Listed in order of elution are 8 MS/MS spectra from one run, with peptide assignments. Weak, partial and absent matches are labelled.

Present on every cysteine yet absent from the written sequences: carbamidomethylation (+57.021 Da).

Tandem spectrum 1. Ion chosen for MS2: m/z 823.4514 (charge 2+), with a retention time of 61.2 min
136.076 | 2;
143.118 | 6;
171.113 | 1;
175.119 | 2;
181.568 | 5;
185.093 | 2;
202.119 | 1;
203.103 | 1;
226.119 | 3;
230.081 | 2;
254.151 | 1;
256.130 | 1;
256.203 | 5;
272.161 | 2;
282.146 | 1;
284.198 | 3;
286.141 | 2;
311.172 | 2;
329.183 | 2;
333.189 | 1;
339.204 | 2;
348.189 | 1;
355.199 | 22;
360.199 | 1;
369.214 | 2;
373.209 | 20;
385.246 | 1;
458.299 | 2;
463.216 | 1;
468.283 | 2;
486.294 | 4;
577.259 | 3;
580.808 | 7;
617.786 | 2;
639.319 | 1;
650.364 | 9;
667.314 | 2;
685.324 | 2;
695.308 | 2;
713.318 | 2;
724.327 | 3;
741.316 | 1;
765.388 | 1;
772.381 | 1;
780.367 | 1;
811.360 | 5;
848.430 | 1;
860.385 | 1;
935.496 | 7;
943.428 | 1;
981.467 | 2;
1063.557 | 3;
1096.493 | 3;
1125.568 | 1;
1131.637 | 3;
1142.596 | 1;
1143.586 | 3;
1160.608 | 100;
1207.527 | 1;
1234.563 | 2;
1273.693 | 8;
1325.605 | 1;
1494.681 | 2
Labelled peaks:
- y1+ +R, 175.12
- y3+ +AS, 333.19
- y5+ +K[+42.0106]F, 650.36
- y6+ +D, 765.39
- y8+ +IG, 935.50
- y9+ +Q, 1063.56
- y10+ +P, 1160.61
- y10++, 580.81
- y11+ +I, 1273.69
- b2+ +TT, 203.10
- b3+ +K[+42.0106], 373.21
- b4+ +I, 486.29
- y10-H2O+, 1142.60
- y10-NH3+, 1143.59
- b2-H2O+, 185.09
- b3-H2O+, 355.20
- b4-H2O+, 468.28
- a4+, 458.30
- internal IG, 171.11
- internal PQ, 226.12
- internal TK[+42.0106]-H2O, 254.15
- internal K[+42.0106]I-CO, 256.20
- internal TK[+42.0106], 272.16
- internal K[+42.0106]I, 284.20
- internal DK[+42.0106], 286.14
- internal IPQ, 339.20
- internal TK[+42.0106]I, 385.25
- immonium K(ac), 143.12
Peptide: TTK[+42.0106]IPQIGDK[+42.0106]FASR
Confidence: 90%
Chemical formula: C73H120N20O23; Error: +2.9 ppm; Share of listed intensity explained: 78%; Protein's organism: Saccharomyces cerevisiae; Neutral mass: 1644.888 Da; Order taken from the database: I7-G8, K10-F11, A12-S13

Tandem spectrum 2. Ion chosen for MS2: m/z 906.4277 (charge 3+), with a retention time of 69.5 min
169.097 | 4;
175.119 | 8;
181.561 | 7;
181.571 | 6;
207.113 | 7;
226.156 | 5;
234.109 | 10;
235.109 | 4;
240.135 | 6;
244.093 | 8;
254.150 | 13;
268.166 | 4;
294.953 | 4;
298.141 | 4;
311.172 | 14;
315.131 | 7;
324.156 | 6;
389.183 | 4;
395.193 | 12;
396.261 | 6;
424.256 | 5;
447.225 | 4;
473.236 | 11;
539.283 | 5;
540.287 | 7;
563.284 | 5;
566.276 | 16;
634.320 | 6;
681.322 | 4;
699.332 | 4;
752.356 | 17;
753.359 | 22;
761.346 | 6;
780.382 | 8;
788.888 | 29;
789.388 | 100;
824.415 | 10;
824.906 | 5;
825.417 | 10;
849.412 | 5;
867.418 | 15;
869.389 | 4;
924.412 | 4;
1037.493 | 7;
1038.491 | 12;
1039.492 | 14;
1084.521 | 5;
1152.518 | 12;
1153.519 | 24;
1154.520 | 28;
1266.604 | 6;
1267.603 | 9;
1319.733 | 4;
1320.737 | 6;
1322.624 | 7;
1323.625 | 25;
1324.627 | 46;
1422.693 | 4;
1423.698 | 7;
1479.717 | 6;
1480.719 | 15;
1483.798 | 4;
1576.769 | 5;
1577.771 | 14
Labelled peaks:
- y2+ +TN, 234.11
- y5+ +PAA, 473.24
- y9+, 867.42
- b2+ +NE, 244.09
- b3+ +A, 315.13
- b6+ +FEK[+42.0106], 761.35
- b7+ +Y, 924.41
- b8+ +L, 1037.49
- b9+ +D, 1152.52
- y8-H2O+, 752.36
- y9-H2O+, 849.41
Peptide: NEAFEK[+42.0106]YLDPK[+42.0106]SNTEPPEAPAATN
Confidence: 40%
Neutral mass: 2716.261 Da

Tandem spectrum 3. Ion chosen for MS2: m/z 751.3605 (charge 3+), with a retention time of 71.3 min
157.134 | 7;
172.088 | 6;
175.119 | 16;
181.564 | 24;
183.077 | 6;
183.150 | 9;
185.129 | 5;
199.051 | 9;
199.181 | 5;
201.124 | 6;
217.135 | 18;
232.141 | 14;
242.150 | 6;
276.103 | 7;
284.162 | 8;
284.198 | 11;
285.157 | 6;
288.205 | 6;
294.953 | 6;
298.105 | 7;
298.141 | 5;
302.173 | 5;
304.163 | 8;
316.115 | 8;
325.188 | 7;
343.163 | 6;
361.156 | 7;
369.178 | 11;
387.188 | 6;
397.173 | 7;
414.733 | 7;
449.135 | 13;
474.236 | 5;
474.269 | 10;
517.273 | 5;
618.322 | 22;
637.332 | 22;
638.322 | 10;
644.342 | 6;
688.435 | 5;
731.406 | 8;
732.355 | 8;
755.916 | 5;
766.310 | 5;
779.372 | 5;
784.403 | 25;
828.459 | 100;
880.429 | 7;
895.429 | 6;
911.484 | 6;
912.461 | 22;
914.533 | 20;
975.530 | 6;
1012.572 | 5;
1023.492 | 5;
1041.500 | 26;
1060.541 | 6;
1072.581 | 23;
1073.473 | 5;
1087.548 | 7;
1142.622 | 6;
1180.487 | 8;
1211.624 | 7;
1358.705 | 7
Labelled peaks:
- y1+ +R, 175.12
- y2+ +G, 232.14
- y5+ +VAD, 517.27
- y6+ +T, 618.32
- y7+ +I, 731.41
- y8+ +P, 828.46
- y8++, 414.73
- y9+ +F, 975.53
- y10+ +P, 1072.58
- b3+ +EAD, 316.12
- b6+ +VFK[+42.0106], 732.36
- b10+, 1180.49
- b2-H2O+, 183.08
- b3-H2O+, 298.11
- b4-H2O+, 397.17
- internal K[+42.0106]N[+0.9840]G, 343.16
- internal TVAD, 387.19
- internal N[+0.9840]GEM[+15.9949], 449.14
Peptide: EADVFK[+42.0106]N[+0.9840]GEM[+15.9949]PFPITVADGR
Confidence: 90%
Chemical formula: C99H150N24O34S; Error: +5.8 ppm; Share of listed intensity explained: 39%; Protein's organism: Saccharomyces cerevisiae; Neutral mass: 2251.060 Da; Order taken from the database: E1-D3, V4-K6, N7-M10, V16-D18

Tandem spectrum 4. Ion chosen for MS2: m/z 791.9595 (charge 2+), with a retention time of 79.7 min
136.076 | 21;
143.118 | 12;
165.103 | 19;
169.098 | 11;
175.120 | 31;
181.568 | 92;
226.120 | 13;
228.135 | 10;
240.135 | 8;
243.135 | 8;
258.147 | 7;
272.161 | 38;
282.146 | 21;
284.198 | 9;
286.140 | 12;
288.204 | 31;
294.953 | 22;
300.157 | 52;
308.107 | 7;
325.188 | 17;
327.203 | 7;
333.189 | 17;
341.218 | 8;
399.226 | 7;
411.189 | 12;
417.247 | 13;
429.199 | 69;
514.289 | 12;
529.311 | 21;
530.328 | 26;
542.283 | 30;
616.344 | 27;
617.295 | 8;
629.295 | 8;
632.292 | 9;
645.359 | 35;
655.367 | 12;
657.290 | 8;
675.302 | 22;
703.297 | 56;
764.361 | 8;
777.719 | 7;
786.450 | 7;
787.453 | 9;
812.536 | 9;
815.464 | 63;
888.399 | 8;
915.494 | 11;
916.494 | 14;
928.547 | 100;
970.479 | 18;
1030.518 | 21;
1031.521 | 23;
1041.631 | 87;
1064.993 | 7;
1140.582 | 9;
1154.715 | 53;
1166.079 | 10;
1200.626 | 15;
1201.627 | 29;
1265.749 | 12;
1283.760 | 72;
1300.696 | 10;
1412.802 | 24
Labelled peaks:
- y1+ +R, 175.12
- y2+ +I, 288.20
- y3+ +E, 417.25
- y4+ +L, 530.33
- y5+ +D, 645.36
- y6+ +K[+42.0106], 815.46
- y7+ +L, 928.55
- y8+ +L, 1041.63
- y9+ +L, 1154.72
- y10+ +E, 1283.76
- y11+ +E, 1412.80
- b2+ +K[+42.0106]E, 300.16
- b3+ +E, 429.20
- b4+ +L, 542.28
- b5+ +L, 655.37
- y10-H2O+, 1265.75
- b2-H2O+, 282.15
- b3-H2O+, 411.19
- a1+, 143.12
- a2+, 272.16
- a4+, 514.29
- internal EL, 243.14
- internal K[+42.0106]D-CO, 258.15
- internal LK[+42.0106], 284.20
- internal K[+42.0106]D, 286.14
- internal LK[+42.0106]D, 399.23
Peptide: K[+42.0106]EELLLK[+42.0106]DLEIR
Confidence: 90%
Chemical formula: C71H123N17O23; Error: +4.2 ppm; Share of listed intensity explained: 58%; Protein's organism: Saccharomyces cerevisiae; Neutral mass: 1581.904 Da; Order taken from the database: none

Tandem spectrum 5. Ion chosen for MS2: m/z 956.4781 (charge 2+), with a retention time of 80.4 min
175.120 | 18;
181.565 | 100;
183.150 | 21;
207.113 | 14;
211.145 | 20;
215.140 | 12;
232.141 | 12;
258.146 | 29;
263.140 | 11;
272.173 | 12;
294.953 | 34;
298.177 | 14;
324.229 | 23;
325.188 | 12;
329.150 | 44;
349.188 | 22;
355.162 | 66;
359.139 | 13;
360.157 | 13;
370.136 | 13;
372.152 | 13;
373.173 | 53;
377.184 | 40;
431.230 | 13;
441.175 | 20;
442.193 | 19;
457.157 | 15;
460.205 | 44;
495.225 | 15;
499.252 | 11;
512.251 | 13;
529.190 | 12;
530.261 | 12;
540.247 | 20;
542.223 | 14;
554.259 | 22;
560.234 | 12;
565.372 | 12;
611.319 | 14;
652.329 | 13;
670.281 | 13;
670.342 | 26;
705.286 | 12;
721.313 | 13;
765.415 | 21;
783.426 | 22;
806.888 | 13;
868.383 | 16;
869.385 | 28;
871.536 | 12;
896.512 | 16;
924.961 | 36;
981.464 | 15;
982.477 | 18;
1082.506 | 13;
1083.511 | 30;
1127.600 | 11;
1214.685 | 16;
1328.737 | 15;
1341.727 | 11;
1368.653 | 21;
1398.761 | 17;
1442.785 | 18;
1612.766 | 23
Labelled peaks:
- y1+ +R, 175.12
- y2+ +G, 232.14
- y7+, 721.31
- y8+ +F, 868.38
- y9+ +I, 981.46
- y10+ +T, 1082.51
- y12+ +DK[+43.0058], 1368.65
- y14+ +PF, 1612.77
- y14++, 806.89
Peptide: VSLPFDK[+43.0058]TIFTSADDGR
Confidence: 40%
Neutral mass: 1910.942 Da

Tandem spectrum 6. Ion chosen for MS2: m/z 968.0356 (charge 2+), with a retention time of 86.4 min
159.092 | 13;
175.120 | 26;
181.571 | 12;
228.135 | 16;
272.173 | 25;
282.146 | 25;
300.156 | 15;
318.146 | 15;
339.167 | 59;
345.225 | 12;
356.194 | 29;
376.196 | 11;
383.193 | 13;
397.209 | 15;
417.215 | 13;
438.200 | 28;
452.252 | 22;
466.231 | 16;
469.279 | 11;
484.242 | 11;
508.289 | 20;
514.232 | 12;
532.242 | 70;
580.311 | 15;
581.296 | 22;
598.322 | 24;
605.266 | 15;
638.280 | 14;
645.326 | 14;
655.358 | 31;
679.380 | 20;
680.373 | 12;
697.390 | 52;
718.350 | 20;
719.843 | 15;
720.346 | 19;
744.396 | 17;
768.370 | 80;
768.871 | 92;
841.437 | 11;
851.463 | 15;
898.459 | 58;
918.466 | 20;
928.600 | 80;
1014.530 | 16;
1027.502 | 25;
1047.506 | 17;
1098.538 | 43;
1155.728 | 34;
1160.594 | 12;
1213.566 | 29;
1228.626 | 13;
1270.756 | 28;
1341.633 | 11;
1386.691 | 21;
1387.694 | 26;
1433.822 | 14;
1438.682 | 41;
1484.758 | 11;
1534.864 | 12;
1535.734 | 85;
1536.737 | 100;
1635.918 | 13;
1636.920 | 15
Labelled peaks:
- y1+ +R, 175.12
- y8+, 928.60
- y10+ +GK[+42.0106], 1155.73
- y11+ +D, 1270.76
- y12+ +Y, 1433.82
- y13+ +T, 1534.86
- y14+ +T, 1635.92
- b2+ +EK[+42.0106], 300.16
- b2-H2O+, 282.15
- b3-H2O+, 383.19
- b4-H2O+, 484.24
- y14+ iso1, 1636.92
Peptide: EK[+42.0106]TTYDGK[+42.0106]PALLFIVR
Confidence: 40%
Neutral mass: 1934.057 Da

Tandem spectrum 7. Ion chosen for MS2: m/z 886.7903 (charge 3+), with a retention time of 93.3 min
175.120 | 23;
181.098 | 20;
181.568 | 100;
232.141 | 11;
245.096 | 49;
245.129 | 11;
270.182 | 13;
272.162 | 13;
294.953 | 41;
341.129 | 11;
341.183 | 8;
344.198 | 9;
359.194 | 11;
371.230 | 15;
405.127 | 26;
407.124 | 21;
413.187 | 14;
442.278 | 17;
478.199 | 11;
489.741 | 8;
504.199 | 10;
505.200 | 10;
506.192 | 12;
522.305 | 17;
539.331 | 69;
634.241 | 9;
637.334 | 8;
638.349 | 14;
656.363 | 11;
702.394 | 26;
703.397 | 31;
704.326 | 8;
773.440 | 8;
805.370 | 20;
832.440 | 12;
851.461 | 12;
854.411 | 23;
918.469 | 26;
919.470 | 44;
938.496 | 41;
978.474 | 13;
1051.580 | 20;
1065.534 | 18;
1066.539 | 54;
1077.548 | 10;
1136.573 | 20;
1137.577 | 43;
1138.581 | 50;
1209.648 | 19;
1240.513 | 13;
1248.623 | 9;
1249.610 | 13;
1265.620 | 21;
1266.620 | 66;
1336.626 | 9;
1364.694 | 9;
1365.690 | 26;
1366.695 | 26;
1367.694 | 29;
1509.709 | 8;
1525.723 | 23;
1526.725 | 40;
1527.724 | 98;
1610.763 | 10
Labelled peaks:
- y1+ +R, 175.12
- y4+ +EK[+42.0106]Y, 637.33
- y6+ +TL, 851.46
- y7+ +S, 938.50
- y8+ +I, 1051.58
- y10+ +SA, 1209.65
- b8+, 978.47
- b8++, 489.74
- b9+ +V, 1077.55
- b12+ +SDG, 1336.63
- y15-NH3++, 832.44
Peptide: K[+42.0106]YGCTVQVVSDGLSAISTLEK[+42.0106]YR
Confidence: 35%
Neutral mass: 2657.349 Da

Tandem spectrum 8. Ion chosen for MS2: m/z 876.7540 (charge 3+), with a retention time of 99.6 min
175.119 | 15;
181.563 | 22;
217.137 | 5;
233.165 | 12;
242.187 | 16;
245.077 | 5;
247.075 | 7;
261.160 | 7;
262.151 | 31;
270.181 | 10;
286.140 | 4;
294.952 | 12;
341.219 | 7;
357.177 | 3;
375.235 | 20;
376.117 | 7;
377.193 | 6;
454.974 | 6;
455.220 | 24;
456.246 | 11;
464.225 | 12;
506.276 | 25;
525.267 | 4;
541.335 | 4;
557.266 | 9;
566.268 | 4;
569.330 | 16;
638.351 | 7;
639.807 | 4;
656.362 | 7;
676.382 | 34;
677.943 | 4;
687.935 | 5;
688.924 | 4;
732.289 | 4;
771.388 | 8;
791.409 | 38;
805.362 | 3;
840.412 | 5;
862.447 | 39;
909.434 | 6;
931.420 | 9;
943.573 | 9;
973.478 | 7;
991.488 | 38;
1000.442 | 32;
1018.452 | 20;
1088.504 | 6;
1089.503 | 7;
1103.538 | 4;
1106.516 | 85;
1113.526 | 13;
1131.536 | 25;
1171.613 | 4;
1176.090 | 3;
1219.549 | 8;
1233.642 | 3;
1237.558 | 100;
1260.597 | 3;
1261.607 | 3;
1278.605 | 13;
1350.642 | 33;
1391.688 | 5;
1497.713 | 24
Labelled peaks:
- y1+ +R, 175.12
- y2+ +S, 262.15
- y3+ +L, 375.24
- y4+ +M, 506.28
- y5+ +K[+42.0106], 676.38
- y6+ +D, 791.41
- y7+ +A, 862.45
- y8+ +E, 991.49
- y9+ +D, 1106.52
- y10+ +M, 1237.56
- y11+ +I, 1350.64
- y12+ +F, 1497.71
- b2+ +K[+42.0106]V, 270.18
- b3+ +A, 341.22
- b4+ +D, 456.25
- b5+ +L, 569.33
- b6+ +S, 656.36
- b7+ +D, 771.39
- b8+ +C, 931.42
- b9+ +S, 1018.45
- b10+ +L, 1131.54
- b10++, 566.27
- b11+ +F, 1278.61
- b11++, 639.81
- b12+ +I, 1391.69
- y8-H2O+, 973.48
- y9-H2O+, 1088.50
- y10-H2O+, 1219.55
- y14-H2O++, 840.41
- b6-H2O+, 638.35
- b7-H2O++, 377.19
- b9-H2O+, 1000.44
- b10-H2O+, 1113.53
- b10-H2O++, 557.27
- b11-H2O+, 1260.60
- a2+, 242.19
- a5+, 541.34
- a10+, 1103.54
- internal LF-CO, 233.17
- internal DE, 245.08
- internal MD, 247.08
- internal LF, 261.16
- internal DK[+42.0106], 286.14
- internal ADK[+42.0106], 357.18
- internal MDE, 376.12
- y9-H2O+ iso1, 1089.50
- b11-H2O+ iso1, 1261.61
Peptide: K[+42.0106]VADLSDCSLFIMDEADK[+42.0106]MLSR
Confidence: 65%
Also possible: [+42.0106]-KVADLSDCSLFIMDEADK[+42.0106]MLSR, probability 5%
The doubt is over which residue is modified.
Neutral mass: 2627.240 Da

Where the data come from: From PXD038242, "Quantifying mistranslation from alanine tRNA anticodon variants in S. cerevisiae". Taxon: Saccharomyces cerevisiae. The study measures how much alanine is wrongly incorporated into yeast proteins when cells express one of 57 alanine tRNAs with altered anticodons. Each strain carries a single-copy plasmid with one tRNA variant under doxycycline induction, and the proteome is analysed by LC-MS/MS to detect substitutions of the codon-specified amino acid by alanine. Recorded for this sample: material: cells; medium: medium lacking leucine and uracil. Proteolytic enzyme: trypsin. Peptides were fragmented with HCD and the spectra were recorded on Orbitrap Eclipse.